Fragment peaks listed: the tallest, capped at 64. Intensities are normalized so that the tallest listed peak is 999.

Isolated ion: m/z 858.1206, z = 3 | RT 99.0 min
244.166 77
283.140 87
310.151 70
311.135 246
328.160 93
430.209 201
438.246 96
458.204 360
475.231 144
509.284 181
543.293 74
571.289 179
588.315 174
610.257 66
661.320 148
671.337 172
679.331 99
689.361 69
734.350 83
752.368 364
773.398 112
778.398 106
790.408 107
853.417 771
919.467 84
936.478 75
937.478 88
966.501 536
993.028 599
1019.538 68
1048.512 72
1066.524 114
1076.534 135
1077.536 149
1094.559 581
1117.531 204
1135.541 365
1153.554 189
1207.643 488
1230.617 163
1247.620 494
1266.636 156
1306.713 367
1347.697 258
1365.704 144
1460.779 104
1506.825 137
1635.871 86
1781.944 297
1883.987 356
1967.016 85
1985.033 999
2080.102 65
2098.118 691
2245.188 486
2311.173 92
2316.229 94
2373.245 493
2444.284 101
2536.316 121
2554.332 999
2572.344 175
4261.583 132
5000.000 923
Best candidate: QAGAFITTFESIVLQLTQDAGHPK (prob. 50%); or QAGAFLTTFESIVLQLTQDAGHPK (prob. 50%)
The I/L forms fit the peaks equally well.
Neutral mass: 2571.340 Da
Peak labels (top candidate): 244.17 y2, 310.15 b4-18, 311.14 b4-17, 328.16 b4, 438.25 y4, 458.20 b5-17, 475.23 b5, 509.28 y5, 571.29 b6-17, 588.32 b6, 689.36 b7, 752.37 y7, 790.41 b8, 853.42 y8, 919.47 b9-18, 937.48 b9, 966.50 y9, 993.03 y18(2+), 1048.51 b10-18, 1066.52 b10, 1077.54 y10-17, 1094.56 y10, 1135.54 b11-18, 1153.55 b11, 1207.64 y11, 1266.64 b12, 1306.71 y12, 1347.70 b13-18, 1365.70 b13, 1460.78 b14-18, 1506.83 y14, 1635.87 y15, 1883.99 y17, 1967.02 y18-18, 1985.03 y18, 2080.10 y19-18, 2098.12 y19, 2245.19 y20, 2311.17 b22-18, 2316.23 y21, 2373.25 y22, 2444.28 y23, 2572.34 p

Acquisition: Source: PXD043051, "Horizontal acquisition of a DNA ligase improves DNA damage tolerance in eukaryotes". Taxonomy: Adineta vaga. Sample details: material: whole animal soluble protein extract. The peptides result from digestion with trypsin. Instrument: timsTOF Pro.